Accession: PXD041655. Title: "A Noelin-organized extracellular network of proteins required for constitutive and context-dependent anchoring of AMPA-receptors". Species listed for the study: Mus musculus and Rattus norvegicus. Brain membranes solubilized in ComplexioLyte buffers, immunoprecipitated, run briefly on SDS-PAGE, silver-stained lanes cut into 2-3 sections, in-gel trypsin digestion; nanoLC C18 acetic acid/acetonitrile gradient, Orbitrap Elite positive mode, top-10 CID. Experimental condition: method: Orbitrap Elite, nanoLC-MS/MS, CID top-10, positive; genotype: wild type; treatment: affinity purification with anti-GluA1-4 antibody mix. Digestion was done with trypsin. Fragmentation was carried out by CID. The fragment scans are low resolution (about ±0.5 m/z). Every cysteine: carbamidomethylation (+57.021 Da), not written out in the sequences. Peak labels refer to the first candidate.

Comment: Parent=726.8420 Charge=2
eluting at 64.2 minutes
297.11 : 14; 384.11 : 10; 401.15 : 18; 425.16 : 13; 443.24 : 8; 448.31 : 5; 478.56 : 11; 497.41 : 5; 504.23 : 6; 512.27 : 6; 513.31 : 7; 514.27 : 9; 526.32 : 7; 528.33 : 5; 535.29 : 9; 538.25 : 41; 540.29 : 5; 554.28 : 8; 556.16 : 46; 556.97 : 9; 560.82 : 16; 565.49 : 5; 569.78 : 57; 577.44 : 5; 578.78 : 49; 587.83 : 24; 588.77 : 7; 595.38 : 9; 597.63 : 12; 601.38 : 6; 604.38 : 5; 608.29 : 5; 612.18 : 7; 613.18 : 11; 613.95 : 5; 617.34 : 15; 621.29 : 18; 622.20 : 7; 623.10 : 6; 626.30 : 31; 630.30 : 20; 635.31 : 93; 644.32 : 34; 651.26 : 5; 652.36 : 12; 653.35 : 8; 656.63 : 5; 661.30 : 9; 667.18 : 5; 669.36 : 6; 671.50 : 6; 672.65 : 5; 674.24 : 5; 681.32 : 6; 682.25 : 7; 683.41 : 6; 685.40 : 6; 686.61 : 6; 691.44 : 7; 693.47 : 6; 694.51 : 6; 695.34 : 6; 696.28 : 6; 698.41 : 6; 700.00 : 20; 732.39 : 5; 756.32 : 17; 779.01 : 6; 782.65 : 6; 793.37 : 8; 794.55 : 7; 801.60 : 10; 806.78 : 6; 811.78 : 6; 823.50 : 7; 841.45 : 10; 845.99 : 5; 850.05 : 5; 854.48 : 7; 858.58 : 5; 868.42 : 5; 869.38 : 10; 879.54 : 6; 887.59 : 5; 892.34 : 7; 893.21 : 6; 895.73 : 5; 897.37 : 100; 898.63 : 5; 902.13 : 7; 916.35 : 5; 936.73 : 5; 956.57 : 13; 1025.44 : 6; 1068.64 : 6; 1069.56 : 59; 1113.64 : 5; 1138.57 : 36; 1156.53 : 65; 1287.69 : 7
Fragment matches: y(2) 297.11 | y(3) 384.11 | b(4)-18 425.16 | b(4) 443.24 | a(5) 528.33 | b(10)^2 535.29 | b(5)-18 538.25 | b(5) 556.16 | b(5) isotope 556.97 | b(11)^2 578.78 | y(5) 612.18 | b(6)-18 635.31 | b(12)^2 644.32 | b(6) 653.35 | b(8) 841.45 | y(8) 897.37 | b(9) 956.57 | b(10) 1069.56 | b(11)-18 1138.57 | b(11) 1156.53 | b(12) 1287.69
Proposed sequence: GFHTIPSTDISMF, very high, 99%
Explained intensity: 49%
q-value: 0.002
Species: Mus musculus
Precursor neutral mass: 1451.669 Da
Stretches of unproven order: G1-T4, S7-T8